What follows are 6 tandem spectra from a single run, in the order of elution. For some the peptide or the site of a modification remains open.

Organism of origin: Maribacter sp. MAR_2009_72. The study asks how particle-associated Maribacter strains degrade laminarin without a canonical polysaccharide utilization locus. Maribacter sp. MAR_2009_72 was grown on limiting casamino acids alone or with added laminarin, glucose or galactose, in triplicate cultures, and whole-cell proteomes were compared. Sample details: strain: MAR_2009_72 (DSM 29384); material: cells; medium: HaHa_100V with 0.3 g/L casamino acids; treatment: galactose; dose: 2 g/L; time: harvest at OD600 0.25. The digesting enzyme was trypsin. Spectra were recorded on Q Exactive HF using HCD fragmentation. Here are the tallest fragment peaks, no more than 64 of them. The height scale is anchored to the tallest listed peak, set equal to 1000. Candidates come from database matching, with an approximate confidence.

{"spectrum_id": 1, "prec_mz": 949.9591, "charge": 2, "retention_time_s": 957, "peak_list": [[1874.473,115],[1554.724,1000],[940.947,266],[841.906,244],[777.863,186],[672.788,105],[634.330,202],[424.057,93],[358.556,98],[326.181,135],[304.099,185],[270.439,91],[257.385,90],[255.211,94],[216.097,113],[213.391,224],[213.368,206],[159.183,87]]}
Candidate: NTKPSSYDENKPAYQR as its M+1 isotope
Confidence: tentative, 60%
Assigned peaks: 216.10 (b2) | 326.18 (b3-H2O) | 634.33 (y5) | 777.86 (y13++) | 841.91 (y14++) | 940.95 (prec-NH3++) | 1554.72 (y13)

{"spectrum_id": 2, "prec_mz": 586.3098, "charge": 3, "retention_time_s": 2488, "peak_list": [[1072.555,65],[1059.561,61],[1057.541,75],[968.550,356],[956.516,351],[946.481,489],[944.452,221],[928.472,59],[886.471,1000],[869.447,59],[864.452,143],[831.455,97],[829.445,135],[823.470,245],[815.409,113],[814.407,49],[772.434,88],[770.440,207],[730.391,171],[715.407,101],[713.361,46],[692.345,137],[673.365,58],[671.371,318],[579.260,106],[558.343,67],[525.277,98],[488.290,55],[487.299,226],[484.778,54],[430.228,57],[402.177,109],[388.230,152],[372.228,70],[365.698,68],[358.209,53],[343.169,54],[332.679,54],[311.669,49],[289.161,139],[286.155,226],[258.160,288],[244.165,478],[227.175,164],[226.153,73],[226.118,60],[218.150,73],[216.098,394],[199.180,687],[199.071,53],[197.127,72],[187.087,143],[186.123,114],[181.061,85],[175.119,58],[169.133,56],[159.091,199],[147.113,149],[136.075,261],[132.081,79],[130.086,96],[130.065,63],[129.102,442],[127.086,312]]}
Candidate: QRPE[+14.0157]PLEYPQNFPK
Confidence: doubtful, 35%
Assigned peaks: 129.10 (y1-H2O) | 130.09 (y1-NH3) | 136.08 (imm. Y) | 147.11 (y1) | 226.15 (y2-H2O) | 244.17 (y2) | 311.67 (b5++) | 365.70 (y6++) | 525.28 (b4) | 713.36 (y6-NH3) | 730.39 (y6) | 864.45 (b7)

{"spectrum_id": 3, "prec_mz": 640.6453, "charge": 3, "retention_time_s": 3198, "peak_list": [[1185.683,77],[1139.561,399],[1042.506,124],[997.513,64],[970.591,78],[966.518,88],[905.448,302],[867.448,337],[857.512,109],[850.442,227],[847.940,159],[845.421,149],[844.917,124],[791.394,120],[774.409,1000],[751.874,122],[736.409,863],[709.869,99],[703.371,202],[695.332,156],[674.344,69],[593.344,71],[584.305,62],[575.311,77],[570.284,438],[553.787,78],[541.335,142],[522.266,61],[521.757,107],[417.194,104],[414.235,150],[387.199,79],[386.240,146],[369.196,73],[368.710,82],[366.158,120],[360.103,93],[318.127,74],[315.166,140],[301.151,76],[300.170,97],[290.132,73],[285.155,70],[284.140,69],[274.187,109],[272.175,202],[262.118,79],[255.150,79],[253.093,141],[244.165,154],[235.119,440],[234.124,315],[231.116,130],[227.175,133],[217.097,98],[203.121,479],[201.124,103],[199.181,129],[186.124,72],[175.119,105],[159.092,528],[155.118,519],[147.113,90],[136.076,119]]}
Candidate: VMWLSYPHMPTGATATR as its M+1 isotope
Confidence: confident, 99%
Intensity explained: 41%
Assigned peaks: 136.08 (imm. Y) | 159.09 (imm. W) | 175.12 (y1) | 203.12 (a2) | 231.12 (b2) | 301.15 (internal-GATA) | 366.16 (internal-PHM) | 387.20 (internal-WLS) | 417.19 (b3) | 521.76 (y10++) | 570.28 (y11++) | 695.33 (y13++) | 751.87 (y14++) | 774.41 (y8) | 844.92 (y15++) | 845.42 (y15++ 13C) | 905.45 (y9) | 1042.51 (y10) | 1139.56 (y11)

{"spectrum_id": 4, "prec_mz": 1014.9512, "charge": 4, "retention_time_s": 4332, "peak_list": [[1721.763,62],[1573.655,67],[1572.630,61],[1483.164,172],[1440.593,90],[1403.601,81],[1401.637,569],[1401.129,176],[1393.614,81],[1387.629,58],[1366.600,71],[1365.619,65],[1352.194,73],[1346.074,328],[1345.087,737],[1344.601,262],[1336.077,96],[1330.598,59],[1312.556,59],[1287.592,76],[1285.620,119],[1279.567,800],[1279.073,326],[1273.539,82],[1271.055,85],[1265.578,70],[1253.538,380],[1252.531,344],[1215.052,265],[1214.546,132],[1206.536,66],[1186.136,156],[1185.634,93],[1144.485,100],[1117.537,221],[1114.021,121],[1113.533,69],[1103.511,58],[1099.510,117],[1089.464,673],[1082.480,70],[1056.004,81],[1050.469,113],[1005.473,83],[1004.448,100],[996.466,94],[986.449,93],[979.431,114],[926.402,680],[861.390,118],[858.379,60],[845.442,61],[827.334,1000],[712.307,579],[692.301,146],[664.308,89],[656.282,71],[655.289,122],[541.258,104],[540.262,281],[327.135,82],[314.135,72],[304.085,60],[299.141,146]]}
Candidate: AAPTDGLWGDNRTDEDQIGASYPELEWAM[+15.9949]NMKDEGR as its M+2 isotope
Confidence: doubtful, 25%
Lower-ranked matches: AAPTDGLWGDNRTDEDQIGASYPELEWAMNM[+15.9949]KDEGR as its M+2 isotope, doubtful, 15%
The peaks do not settle the modification site.
Assigned peaks for the first candidate: 861.39 (y14++) | 986.45 (y16++) | 1050.47 (y18++) | 1253.54 (y10) | 1401.13 (y24++) | 1401.64 (b26++) | 1721.76 (y14)

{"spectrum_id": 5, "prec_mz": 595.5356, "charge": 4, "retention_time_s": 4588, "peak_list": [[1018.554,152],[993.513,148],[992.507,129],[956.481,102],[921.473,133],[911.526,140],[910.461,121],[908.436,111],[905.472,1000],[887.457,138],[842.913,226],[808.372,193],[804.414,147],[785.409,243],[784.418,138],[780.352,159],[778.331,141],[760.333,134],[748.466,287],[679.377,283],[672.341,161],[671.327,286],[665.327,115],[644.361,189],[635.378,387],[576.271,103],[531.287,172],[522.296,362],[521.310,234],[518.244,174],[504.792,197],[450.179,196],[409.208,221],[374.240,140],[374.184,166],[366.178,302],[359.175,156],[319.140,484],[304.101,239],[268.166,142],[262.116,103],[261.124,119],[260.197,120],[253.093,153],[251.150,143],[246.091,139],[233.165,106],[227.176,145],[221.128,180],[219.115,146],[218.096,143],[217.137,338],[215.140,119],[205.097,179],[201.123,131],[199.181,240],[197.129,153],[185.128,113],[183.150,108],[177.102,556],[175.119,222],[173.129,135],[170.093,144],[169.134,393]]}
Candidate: GFNMIMDGELDHLPESAFNLK as its M+1 isotope
Confidence: confident, 99%
Intensity explained: 35%
Assigned peaks: 177.10 (a2) | 205.10 (b2) | 260.20 (y2) | 319.14 (b3) | 359.18 (internal-NMI) | 366.18 (internal-LDH) | 374.24 (y3) | 450.18 (b4) | 521.31 (y4) | 679.38 (y6) | 785.41 (y14++) | 842.91 (y15++) | 887.46 (y8-H2O) | 905.47 (y8) | 908.44 (y16++) | 1018.55 (y9)

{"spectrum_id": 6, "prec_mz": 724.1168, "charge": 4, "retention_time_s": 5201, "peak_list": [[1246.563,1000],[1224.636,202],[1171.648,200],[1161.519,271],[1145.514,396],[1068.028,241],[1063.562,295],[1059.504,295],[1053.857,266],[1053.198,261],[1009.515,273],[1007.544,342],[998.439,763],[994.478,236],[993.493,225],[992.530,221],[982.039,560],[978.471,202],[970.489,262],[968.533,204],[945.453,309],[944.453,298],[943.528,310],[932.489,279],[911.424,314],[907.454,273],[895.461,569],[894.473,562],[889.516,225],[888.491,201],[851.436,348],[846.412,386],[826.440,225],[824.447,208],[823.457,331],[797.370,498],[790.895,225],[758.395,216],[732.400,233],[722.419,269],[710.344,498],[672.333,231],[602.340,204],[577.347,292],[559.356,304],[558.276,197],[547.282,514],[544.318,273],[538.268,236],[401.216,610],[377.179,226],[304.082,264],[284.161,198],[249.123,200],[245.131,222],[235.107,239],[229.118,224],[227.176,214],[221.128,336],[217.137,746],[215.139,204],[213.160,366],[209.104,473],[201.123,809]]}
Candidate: TGLTFDALSAVETAADM[+15.9949]TLGFLLHPER as its M+1 isotope
Confidence: tentative, 55%
Assigned peaks: 401.22 (y3) | 538.27 (y4) | 758.40 (y13++) | 894.47 (y7-NH3) | 968.53 (y8)